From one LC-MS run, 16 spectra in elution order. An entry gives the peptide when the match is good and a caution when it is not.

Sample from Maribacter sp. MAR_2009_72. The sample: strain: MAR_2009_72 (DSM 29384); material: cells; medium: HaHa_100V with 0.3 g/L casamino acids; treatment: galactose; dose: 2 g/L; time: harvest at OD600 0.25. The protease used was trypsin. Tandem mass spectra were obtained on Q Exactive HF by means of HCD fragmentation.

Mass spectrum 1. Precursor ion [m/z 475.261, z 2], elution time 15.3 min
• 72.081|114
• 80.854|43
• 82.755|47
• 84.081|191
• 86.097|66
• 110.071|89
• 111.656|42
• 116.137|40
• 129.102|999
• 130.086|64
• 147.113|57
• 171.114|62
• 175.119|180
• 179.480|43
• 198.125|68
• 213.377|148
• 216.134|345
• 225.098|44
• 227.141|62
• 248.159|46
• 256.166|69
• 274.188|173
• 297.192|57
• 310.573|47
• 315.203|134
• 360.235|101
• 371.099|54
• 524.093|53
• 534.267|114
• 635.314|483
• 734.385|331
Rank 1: SKVTMEVR
Estimated confidence: near certain
Other contenders: none in contention
Modifications: none; Calculated mass: 948.5063 Da; Cleavages seen: 5 of 7; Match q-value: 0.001
Fragment assignments:
mz,ion
72.081,Imm-V
84.081,Imm-K-NH3
175.119,y1
198.125,b2-H2O
216.134,b2
274.188,y2
297.192,b3-H2O
315.203,b3
534.267,y4
635.314,y5
734.385,y6

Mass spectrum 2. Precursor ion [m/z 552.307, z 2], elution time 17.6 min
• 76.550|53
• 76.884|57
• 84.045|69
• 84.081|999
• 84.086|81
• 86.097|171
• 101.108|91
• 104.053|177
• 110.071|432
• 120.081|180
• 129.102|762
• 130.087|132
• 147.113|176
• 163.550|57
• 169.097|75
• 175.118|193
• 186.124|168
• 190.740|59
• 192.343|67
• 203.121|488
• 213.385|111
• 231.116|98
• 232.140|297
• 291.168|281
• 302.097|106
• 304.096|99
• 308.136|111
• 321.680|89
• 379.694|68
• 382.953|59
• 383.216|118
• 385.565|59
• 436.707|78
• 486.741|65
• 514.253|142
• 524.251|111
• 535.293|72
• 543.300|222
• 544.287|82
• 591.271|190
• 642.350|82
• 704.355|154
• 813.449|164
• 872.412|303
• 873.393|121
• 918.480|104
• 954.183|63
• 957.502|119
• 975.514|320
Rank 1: KGTLLNADGSK
Estimated confidence: near certain
Other contenders: none in contention
Modifications: none; Calculated mass: 1102.5982 Da; Cleavages seen: 6 of 10; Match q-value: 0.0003
Fragment assignments:
mz,ion
84.081,Imm-K-NH3
86.097,Imm-L/I
101.108,a1
129.102,y1-H2O
130.087,y1-NH3
147.113,y1
169.097,b2-NH3
186.124,b2
291.168,y3
543.300,prec-H2O++
591.271,y6
704.355,y7
813.449,b8
918.480,y9
957.502,b10
975.514,y10

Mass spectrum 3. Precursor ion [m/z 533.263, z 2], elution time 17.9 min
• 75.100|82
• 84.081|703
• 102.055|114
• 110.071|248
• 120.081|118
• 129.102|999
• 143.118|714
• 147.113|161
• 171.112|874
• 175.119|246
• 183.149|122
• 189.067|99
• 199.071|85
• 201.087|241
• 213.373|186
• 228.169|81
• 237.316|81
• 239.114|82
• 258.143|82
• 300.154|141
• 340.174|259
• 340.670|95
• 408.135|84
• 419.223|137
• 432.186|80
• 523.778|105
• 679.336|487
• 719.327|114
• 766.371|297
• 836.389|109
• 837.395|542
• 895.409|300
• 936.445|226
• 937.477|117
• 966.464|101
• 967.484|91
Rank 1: VAESPYGNTK
Estimated confidence: near certain
Other contenders: none in contention
Modifications: none; Calculated mass: 1064.5138 Da; Cleavages seen: 6 of 9; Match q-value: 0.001
Fragment assignments:
mz,ion
84.081,Imm-K-NH3
102.055,Imm-E
129.102,y1-H2O
143.118,a2
147.113,y1
171.112,b2
201.087,internal-AE
300.154,b3
340.174,y6++
419.223,y4
432.186,internal-PYGN
679.336,y6
766.371,y7
895.409,y8
966.464,y9

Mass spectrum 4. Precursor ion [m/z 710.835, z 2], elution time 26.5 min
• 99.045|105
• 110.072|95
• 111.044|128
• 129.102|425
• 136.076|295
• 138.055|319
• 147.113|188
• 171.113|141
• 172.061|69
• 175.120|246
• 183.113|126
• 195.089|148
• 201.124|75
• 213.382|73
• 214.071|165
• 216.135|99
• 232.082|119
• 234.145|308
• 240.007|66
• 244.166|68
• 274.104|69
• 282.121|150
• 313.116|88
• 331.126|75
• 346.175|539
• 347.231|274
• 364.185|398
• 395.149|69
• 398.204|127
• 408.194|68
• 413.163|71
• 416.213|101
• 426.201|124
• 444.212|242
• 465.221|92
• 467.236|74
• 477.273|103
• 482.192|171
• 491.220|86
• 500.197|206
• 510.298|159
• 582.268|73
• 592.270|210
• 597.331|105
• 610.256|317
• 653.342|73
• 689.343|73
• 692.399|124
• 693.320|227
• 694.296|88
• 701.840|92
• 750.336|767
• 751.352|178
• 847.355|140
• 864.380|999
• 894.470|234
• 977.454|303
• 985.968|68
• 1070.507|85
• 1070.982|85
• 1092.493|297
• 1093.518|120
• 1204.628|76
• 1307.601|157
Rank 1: IGGTDLNGTTNSDR
Estimated confidence: near certain
Other contenders: none in contention
Modifications: none; Calculated mass: 1419.6590 Da; Cleavages seen: 10 of 13; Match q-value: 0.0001
Fragment assignments:
mz,ion
171.113,b2
175.120,y1
274.104,internal-GTD
331.126,internal-GGTD
416.213,a5
426.201,b5-H2O
444.212,b5
491.220,y4
592.270,y5
693.320,y6
701.840,prec-H2O++
750.336,y7
847.355,y8-NH3
864.380,y8
977.454,y9
1092.493,y10
1307.601,y13

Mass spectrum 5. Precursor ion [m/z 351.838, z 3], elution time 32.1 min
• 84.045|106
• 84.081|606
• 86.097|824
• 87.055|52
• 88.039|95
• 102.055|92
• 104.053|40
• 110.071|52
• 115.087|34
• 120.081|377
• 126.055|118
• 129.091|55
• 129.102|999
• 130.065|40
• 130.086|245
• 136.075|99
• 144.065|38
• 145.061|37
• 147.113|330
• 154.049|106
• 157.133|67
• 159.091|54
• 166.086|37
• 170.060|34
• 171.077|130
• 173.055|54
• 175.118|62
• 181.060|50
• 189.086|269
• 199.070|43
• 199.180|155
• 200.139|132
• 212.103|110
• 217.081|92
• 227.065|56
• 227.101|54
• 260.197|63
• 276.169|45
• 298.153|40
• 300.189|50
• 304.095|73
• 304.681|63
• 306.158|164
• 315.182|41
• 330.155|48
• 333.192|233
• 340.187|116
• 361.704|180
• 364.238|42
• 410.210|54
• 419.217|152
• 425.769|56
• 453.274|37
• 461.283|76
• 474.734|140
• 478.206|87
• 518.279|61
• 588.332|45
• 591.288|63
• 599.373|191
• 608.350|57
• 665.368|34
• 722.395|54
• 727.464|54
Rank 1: SEDGGFKWK
Estimated confidence: near certain
Other contenders: none in contention
Modifications: none; Calculated mass: 1052.4927 Da; Cleavages seen: 7 of 8; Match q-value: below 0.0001
Fragment assignments:
mz,ion
84.045,Imm-E-H2O
84.081,Imm-K-NH3
88.039,Imm-D
102.055,Imm-E
120.081,Imm-F
129.102,y1-H2O
130.086,y1-NH3
147.113,y1
159.091,Imm-W
189.086,a2
199.070,b2-H2O
217.081,b2
304.681,y4++
315.182,y2-H2O
333.192,y2
361.704,y6++
410.210,y7-H2O++
419.217,y7++
461.283,y3
474.734,y8-H2O++
608.350,y4
665.368,y5
722.395,y6

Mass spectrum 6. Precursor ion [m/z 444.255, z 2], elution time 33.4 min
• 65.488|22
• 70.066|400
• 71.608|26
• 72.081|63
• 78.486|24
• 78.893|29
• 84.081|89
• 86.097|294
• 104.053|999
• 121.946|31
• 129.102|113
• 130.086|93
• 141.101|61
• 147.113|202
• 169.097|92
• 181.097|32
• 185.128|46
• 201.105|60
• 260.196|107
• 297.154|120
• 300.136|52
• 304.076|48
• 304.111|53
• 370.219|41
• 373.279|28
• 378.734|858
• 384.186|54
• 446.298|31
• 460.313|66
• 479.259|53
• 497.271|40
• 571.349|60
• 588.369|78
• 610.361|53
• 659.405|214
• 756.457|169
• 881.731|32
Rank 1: MPAQSLLK
Estimated confidence: near certain
Other contenders: none in contention
Modifications: none; Calculated mass: 886.4946 Da; Cleavages seen: 7 of 7; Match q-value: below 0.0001
Fragment assignments:
mz,ion
70.066,Imm-P
84.081,Imm-K-NH3
86.097,Imm-L/I
104.053,Imm-M
129.102,y1-H2O
130.086,y1-NH3
141.101,internal-PA-CO
147.113,y1
169.097,internal-PA
201.105,a2
260.196,y2
297.154,internal-PAQ
300.136,b3
370.219,y7-NH3++
373.279,y3
378.734,y7++
384.186,internal-PAQS
460.313,y4
497.271,internal-PAQSL
571.349,y5-NH3
588.369,y5
659.405,y6
756.457,y7

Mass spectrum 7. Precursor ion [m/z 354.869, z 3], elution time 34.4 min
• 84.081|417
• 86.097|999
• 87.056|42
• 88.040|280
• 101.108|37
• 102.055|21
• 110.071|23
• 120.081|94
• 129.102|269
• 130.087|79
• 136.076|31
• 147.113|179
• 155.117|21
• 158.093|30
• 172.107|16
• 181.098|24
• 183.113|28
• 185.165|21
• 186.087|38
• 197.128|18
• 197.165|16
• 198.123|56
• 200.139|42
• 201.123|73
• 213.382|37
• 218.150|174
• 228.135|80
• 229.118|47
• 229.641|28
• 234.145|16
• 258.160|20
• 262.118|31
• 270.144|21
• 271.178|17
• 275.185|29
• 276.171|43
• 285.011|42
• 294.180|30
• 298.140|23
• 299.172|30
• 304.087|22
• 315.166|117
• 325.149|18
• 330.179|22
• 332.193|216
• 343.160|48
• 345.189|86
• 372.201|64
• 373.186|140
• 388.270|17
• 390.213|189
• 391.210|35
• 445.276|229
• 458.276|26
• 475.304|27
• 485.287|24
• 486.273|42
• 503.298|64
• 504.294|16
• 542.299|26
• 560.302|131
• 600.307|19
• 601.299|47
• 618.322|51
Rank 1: KFNLDINAK
Estimated confidence: near certain
Other contenders: none in contention
Modifications: none; Calculated mass: 1061.5869 Da; Cleavages seen: 7 of 8; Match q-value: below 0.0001
Fragment assignments:
mz,ion
84.081,Imm-K-NH3
86.097,Imm-L/I
87.056,Imm-N
88.040,Imm-D
101.108,a1
120.081,Imm-F
129.102,y1-H2O
130.087,y1-NH3
147.113,y1
158.093,internal-NA-CO
186.087,internal-NA
200.139,y2-H2O
201.123,y2-NH3
218.150,y2
228.135,internal-NL
229.118,internal-LD
258.160,b2-H2O
262.118,internal-FN
276.171,b2
299.172,internal-INA
315.166,y3-NH3
332.193,y3
343.160,internal-NLD
372.201,b3-H2O
373.186,b3-NH3
390.213,b3
445.276,y4
475.304,a4
485.287,b4-H2O
486.273,b4-NH3
503.298,b4
560.302,y5
600.307,b5-H2O
601.299,b5-NH3
618.322,b5

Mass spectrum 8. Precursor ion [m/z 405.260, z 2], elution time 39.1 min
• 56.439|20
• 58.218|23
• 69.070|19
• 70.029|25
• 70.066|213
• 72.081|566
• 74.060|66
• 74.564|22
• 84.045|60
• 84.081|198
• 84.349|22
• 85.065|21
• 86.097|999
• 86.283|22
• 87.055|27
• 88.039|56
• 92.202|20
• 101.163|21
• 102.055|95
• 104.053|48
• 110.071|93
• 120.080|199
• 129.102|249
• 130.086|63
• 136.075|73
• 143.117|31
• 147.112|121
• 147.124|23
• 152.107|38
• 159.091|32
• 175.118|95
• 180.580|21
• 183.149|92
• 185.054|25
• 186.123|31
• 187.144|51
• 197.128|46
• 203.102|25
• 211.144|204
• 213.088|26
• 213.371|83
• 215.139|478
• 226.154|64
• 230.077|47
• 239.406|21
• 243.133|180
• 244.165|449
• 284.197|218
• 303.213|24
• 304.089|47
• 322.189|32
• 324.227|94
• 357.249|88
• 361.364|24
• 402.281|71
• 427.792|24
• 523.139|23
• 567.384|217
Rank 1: LEPLLPK
Estimated confidence: likely
Other contenders: none in contention
Fragment assignments:
mz,ion
70.066,Imm-P
84.045,Imm-E-H2O
84.081,Imm-K-NH3
86.097,Imm-L/I
102.055,Imm-E
129.102,y1-H2O
130.086,y1-NH3
147.112,y1
183.149,internal-PL-CO
211.144,internal-PL
215.139,a2
226.154,y2-H2O
243.133,b2
244.165,y2
284.197,y5++
324.227,internal-PLL
357.249,y3
567.384,y5

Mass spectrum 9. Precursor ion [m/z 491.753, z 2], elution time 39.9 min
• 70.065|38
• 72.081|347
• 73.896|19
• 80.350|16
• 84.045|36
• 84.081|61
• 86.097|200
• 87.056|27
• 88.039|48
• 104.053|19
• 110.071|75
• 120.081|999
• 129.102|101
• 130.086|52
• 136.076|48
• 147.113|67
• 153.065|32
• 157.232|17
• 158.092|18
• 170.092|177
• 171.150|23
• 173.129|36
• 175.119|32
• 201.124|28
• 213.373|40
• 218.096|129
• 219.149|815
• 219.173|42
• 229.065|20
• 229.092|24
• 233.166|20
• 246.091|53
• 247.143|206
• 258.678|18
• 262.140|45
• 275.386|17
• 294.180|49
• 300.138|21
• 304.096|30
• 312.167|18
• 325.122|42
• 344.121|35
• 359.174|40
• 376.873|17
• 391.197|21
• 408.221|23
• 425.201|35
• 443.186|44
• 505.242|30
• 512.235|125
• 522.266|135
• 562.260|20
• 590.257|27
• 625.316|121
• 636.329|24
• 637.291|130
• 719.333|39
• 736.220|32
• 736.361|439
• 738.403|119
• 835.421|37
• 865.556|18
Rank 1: FVVDNNFK
Estimated confidence: near certain
Other contenders: none in contention
Modifications: none; Calculated mass: 981.4920 Da; Cleavages seen: 7 of 7; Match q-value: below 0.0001
Fragment assignments:
mz,ion
72.081,Imm-V
84.081,Imm-K-NH3
87.056,Imm-N
88.039,Imm-D
120.081,Imm-F
129.102,y1-H2O
130.086,y1-NH3
147.113,y1
219.149,a2
229.092,internal-NN
247.143,b2
294.180,y2
344.121,internal-DNN
391.197,y3-NH3
408.221,y3
443.186,internal-VDNN
505.242,y4-NH3
522.266,y4
637.291,y5
719.333,y6-NH3
736.361,y6
835.421,y7

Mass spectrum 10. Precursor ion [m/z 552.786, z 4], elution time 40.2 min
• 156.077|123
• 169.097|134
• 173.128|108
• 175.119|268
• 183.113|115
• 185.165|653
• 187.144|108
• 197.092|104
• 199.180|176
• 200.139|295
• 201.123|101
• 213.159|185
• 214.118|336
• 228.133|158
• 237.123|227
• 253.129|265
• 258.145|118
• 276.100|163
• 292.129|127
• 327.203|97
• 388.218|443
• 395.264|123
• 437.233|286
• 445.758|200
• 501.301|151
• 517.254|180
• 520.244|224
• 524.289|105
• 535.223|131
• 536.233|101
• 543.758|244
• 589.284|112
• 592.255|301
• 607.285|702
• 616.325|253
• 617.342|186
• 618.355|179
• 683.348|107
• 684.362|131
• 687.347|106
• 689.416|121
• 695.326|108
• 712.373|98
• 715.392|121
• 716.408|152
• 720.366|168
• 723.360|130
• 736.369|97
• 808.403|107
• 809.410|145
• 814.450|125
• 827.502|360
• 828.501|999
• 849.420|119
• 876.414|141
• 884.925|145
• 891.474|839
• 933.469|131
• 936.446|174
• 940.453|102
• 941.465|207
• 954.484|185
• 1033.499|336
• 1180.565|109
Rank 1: VNLIDAHHKFPSEISGGMQK
Estimated confidence: near certain
Other contenders: none in contention
Modifications: none; Calculated mass: 2207.1157 Da; Cleavages seen: 10 of 19; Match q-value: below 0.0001
Fragment assignments:
mz,ion
197.092,b2-NH3
214.118,b2
258.145,y2-NH3
327.203,b3
517.254,y10++
607.285,y6
720.366,y7
723.360,y13++
736.369,b13-NH3++
849.420,y8
876.414,y16-NH3++
884.925,y16++
936.446,y9
941.465,y17++
1033.499,y10
1180.565,y11

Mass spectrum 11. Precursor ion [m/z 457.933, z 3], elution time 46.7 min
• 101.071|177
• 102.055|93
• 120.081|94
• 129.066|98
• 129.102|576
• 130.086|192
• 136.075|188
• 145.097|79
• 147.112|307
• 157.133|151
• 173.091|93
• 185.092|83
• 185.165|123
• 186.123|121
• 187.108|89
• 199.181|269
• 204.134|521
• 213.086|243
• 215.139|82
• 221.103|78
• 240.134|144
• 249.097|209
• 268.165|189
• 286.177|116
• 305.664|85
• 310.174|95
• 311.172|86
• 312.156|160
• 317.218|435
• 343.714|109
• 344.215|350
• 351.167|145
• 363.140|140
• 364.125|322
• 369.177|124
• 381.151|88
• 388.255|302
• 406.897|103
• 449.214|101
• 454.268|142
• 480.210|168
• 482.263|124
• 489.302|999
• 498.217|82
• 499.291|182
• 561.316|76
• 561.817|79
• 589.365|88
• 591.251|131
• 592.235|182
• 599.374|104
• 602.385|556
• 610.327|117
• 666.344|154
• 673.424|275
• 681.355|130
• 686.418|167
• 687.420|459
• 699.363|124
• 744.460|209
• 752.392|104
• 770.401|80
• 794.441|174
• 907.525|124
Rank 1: EKELQAAITALGK
Estimated confidence: near certain
Other contenders: none in contention
Modifications: none; Calculated mass: 1370.7769 Da; Cleavages seen: 8 of 12; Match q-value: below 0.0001
Fragment assignments:
mz,ion
101.071,Imm-Q
102.055,a1
129.102,y1-H2O
130.086,y1-NH3
145.097,internal-TA-CO
147.112,y1
173.091,internal-TA
185.092,b3-H2O++
186.123,y2-H2O
187.108,y2-NH3
204.134,y2
215.139,internal-IT
240.134,b2-H2O
268.165,internal-AIT-H2O
286.177,internal-AIT
305.664,b5-H2O++
317.218,y3
369.177,b3-H2O
388.255,y4
482.263,b4-H2O
489.302,y5
602.385,y6
673.424,y7
681.355,b6-H2O
699.363,b6
744.460,y8
752.392,b7-H2O
770.401,b7

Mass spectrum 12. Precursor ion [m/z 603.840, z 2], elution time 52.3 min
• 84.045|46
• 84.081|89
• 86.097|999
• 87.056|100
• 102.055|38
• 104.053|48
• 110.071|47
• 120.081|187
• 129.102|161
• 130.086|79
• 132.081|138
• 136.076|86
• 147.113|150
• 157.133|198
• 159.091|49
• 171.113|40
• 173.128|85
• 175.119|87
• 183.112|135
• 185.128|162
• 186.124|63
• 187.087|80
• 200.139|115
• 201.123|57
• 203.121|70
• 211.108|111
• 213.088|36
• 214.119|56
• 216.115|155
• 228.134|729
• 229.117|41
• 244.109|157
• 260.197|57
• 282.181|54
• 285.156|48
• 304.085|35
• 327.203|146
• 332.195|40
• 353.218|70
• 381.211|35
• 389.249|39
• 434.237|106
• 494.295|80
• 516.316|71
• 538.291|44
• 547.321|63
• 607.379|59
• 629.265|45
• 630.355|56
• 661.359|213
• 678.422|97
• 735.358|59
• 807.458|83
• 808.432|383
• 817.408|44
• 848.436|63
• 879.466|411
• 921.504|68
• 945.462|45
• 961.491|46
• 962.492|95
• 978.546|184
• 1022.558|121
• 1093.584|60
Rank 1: IATNEALSFLK
Estimated confidence: toss-up
Other contenders: IATNEALSFIK [toss-up]
These differ only by I and L, which have the same mass.
Fragment assignments (best match):
mz,ion
84.045,Imm-E-H2O
84.081,Imm-K-NH3
86.097,Imm-L/I
87.056,Imm-N
102.055,Imm-E
120.081,Imm-F
129.102,y1-H2O
130.086,y1-NH3
147.113,y1
157.133,a2
185.128,b2
260.197,y2
494.295,y4
538.291,y10-H2O++
607.379,y5
678.422,y6
807.458,y7
921.504,y8
1022.558,y9
1093.584,y10

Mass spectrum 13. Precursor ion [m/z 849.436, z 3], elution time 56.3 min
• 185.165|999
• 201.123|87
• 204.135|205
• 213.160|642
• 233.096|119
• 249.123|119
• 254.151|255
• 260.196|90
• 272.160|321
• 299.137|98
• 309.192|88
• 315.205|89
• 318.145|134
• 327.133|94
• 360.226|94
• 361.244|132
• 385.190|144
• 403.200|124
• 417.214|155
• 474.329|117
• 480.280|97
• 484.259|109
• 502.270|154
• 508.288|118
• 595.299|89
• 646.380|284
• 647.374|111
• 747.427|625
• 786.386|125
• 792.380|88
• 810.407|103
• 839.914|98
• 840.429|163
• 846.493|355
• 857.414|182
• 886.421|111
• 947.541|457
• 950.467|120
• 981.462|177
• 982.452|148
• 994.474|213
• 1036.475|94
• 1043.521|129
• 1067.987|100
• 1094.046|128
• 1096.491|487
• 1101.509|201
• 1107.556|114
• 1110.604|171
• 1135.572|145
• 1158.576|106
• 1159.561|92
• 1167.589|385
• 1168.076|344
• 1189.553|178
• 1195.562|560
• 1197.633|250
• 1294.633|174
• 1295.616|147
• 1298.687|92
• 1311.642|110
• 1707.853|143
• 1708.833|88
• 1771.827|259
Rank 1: LVFTSVKPM(+15.99)NDTSYTVTGDLTIK
Estimated confidence: very likely
Other contenders: none in contention
Modifications: oxidation on M9; Calculated mass: 2545.2986 Da; Cleavages seen: 15 of 22; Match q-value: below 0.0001
Fragment assignments:
mz,ion
185.165,a2
213.160,b2
249.123,internal-FT
260.196,y2
315.205,internal-SVK
360.226,b3
361.244,y3
474.329,y4
646.380,y6
647.374,b6
747.427,y7
846.493,y8
886.421,y16++
947.541,y9
950.467,y17++
1043.521,y19++
1094.046,y20++
1110.604,y10
1158.576,y21-H2O++
1167.589,y21++
1197.633,y11
1298.687,y12
1707.853,y16-CH4SO
1771.827,y16
Likely also present: LSGQGFLHAYDYLGR (2+, m/z 848.93): b2 201.123, y4 508.288, y7 857.414, y8 994.474, y9 1107.556, y11 1311.642

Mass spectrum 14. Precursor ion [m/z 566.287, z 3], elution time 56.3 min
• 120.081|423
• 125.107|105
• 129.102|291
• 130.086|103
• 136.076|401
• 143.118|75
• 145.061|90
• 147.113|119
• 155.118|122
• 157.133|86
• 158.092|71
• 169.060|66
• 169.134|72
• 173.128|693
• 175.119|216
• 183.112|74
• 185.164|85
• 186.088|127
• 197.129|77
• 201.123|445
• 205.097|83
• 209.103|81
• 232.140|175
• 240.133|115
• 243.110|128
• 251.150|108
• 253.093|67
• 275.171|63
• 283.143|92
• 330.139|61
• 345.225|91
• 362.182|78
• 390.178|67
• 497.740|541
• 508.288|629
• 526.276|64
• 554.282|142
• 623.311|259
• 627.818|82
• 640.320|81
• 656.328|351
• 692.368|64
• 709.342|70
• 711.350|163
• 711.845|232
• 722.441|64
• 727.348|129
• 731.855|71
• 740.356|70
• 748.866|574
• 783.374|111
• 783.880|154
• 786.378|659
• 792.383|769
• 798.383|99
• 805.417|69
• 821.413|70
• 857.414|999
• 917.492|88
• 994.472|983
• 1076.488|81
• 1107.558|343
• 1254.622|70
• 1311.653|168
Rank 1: LSGQGFLHAYDYLGR
Estimated confidence: near certain
Other contenders: none in contention
Modifications: none; Calculated mass: 1695.8369 Da; Cleavages seen: 13 of 14; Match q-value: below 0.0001
Fragment assignments:
mz,ion
120.081,Imm-F
136.076,Imm-Y
145.061,internal-SG
158.092,y1-NH3
173.128,a2
175.119,y1
183.112,b2-H2O
186.088,internal-GQ
201.123,b2
205.097,internal-GF
209.103,internal-HA
232.140,y2
240.133,b3-H2O
243.110,internal-GQG
251.150,internal-LH
330.139,internal-SGQG
345.225,y3
390.178,internal-GQGF
497.740,y8++
508.288,y4
554.282,y9++
623.311,y5
627.818,y10++
656.328,y11++
711.350,y12-H2O++
711.845,y12-NH3++
740.356,y13-NH3++
748.866,y13++
783.374,y14-H2O++
783.880,y14-H2O++ isotope
786.378,y6
792.383,y14++
857.414,y7
994.472,y8
1107.558,y9
1254.622,y10
1311.653,y11

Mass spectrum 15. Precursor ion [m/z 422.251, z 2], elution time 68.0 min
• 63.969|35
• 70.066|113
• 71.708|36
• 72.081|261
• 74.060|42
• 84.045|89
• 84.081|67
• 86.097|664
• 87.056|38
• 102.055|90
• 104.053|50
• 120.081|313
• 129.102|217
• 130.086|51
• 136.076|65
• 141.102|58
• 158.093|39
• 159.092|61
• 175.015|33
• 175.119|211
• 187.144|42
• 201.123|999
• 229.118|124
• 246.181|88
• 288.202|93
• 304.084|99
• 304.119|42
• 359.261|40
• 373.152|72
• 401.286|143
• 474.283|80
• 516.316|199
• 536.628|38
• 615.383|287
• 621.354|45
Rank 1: DIVDLLR
Estimated confidence: near certain
Other contenders: none in contention
Modifications: none; Calculated mass: 842.4862 Da; Cleavages seen: 5 of 6; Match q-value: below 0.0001
Fragment assignments:
mz,ion
72.081,Imm-V
86.097,Imm-L/I
158.093,y1-NH3
175.119,y1
201.123,a2
229.118,b2
288.202,y2
401.286,y3
516.316,y4
615.383,y5

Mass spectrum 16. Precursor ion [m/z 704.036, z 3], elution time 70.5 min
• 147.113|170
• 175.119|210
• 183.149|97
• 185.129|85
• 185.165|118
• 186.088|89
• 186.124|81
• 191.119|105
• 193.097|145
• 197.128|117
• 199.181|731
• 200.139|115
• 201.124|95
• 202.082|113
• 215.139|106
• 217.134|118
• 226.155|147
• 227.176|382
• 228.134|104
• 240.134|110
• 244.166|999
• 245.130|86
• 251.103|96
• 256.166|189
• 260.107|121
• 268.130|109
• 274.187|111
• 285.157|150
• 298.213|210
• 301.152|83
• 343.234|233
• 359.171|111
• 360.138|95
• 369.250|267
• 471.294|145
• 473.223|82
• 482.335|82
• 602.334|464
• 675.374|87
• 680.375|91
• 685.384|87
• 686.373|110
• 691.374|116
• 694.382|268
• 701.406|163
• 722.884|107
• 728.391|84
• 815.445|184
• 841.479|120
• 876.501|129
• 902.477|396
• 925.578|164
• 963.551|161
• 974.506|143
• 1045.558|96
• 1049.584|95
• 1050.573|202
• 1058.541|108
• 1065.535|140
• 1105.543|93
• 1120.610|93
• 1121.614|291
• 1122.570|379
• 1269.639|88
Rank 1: IIAALTEEFGYSNVMQVPK
Estimated confidence: near certain
Other contenders: none in contention
Modifications: none; Calculated mass: 2109.0816 Da; Cleavages seen: 15 of 18; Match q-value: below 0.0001
Fragment assignments:
mz,ion
147.113,y1
185.129,internal-IA
197.128,internal-VP
199.181,a2
200.139,internal-QV-CO
202.082,internal-SN
215.139,internal-LT
226.155,y2-H2O
227.176,b2
228.134,internal-QV
244.166,y2
251.103,internal-YS
256.166,internal-IAA
260.107,internal-MQ
298.213,b3
301.152,internal-SNV
343.234,y3
360.138,internal-TEE
369.250,b4
471.294,y4
473.223,internal-LTEE
482.335,b5
602.334,y5
701.406,y6
815.445,y7
902.477,y8
1045.558,b10
1065.535,y9
1105.543,y10-NH3
1122.570,y10
1269.639,y11